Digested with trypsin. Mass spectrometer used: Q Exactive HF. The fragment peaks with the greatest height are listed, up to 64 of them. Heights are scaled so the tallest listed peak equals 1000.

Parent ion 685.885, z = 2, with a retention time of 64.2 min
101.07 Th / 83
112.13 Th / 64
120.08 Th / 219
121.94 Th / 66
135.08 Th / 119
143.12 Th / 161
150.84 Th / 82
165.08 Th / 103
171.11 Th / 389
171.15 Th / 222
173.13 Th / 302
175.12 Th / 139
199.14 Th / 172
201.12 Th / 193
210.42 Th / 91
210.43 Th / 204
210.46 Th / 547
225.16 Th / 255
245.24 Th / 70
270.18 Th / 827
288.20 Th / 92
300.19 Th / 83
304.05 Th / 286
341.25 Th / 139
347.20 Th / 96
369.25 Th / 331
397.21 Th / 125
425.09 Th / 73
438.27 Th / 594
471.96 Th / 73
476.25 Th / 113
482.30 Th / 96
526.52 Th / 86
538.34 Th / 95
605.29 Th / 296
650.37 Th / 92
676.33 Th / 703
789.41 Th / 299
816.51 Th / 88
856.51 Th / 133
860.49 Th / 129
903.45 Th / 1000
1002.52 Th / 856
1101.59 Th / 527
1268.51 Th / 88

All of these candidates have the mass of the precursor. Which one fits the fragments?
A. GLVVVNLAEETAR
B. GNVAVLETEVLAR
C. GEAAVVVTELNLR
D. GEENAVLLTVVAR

A - GLVVVNLAEETAR. Matches (b and y ions) = 12 for A, 1 for B, 2 for C and 1 for D.

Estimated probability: 99%
Peaks accounted for: 143.12 = a2, 171.11 = b2, 171.15 = internal VV-CO, 175.12 = y1, 199.14 = internal VV, 270.18 = b3, 341.25 = a4, 347.20 = y3, 369.25 = b4, 476.25 = y4, 605.29 = y5, 676.33 = y6, 789.41 = y7, 903.45 = y8, 1002.52 = y9, 1101.59 = y10